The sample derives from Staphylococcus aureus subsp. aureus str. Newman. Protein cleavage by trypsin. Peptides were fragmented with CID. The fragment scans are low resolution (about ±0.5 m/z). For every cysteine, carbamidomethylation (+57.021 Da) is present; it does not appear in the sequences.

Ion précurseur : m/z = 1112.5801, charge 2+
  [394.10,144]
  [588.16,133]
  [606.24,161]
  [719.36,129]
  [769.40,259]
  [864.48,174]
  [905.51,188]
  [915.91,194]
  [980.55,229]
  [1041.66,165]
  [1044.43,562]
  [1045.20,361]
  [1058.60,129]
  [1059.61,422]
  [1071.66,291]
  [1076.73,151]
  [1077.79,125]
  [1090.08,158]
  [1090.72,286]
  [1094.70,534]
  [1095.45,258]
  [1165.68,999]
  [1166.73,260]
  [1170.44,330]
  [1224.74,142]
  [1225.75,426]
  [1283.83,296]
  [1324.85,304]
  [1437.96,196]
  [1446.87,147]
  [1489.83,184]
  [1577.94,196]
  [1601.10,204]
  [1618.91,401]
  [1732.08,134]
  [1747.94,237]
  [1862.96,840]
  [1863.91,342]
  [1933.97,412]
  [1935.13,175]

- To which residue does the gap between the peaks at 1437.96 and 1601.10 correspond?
  Observed 163.14, residue mass 163.06, matched to tyrosine (Y).

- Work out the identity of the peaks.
  y(9) (1059.61), y(10) +R[Label:13C(6)15N(4)] (1225.75), y(11) +V (1324.85), y(12) +I (1437.96), y(12)++ (719.36), y(13) +Y (1601.10), y(14) +M (1732.08), y(16)++ +EV (980.55), b(3) +TYE (394.10), b(9) (1165.68), b(12) +PNI (1489.83), b(13) +E (1618.91), b(14) +E (1747.94), b(15) +D (1862.96), b(16) +A (1933.97), y(9)-H2O (1041.66), b(5)-H2O (606.24), b(6)-H2O (769.40), b(9) M+1 (1166.73), b(15) M+1 (1863.91), b(16) M+1 (1935.13)

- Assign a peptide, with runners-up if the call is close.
  TYEVMYIVR[Label:13C(6)15N(4)]PNIEEDAK[Label:13C(6)15N(2)]K[Label:13C(6)15N(2)] (0.99)

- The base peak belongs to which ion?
  For m/z 1165.68, the assignment is b(9): the first 9 residues (TYEVMYIVR), charge 1+.